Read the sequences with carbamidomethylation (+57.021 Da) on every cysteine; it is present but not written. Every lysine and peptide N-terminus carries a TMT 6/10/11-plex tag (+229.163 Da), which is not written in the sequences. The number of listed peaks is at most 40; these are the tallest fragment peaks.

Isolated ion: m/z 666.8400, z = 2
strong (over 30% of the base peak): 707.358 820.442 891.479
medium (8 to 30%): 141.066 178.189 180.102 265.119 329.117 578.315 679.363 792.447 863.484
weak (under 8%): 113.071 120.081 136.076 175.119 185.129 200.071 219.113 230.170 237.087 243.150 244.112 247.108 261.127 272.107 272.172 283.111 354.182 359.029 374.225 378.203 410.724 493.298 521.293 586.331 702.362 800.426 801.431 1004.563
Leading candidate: GSFGELALM(+15.99)Y
Match confidence: firm, 99%
Runners-up: n/a
Formula: C58[13C]4H94N11[15N]O18S
Error: +1.5 ppm
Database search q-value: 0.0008
Observed mass: 1331.665 Da
Order not shown by the fragments: G1-S2, M9-Y10
What each peak is: imm. F (120.081); imm. Y (136.076); internal LA (185.129); intact tag (230.170); internal LM(+15.99) (261.127); y2-CH4SO (265.119); y2 (329.117); b2 (374.225); y3-CH4SO (378.203); a3 (493.298); b3 (521.293); b4 (578.315); a5 (679.363); b5 (707.358); a6 (792.447); b6 (820.442); a7 (863.484); b7 (891.479); b8 (1004.563)

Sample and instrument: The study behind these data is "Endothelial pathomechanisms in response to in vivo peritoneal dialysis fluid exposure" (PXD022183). Sample organism: Homo sapiens. Digestion was done with trypsin. These are HCD spectra acquired on Q Exactive.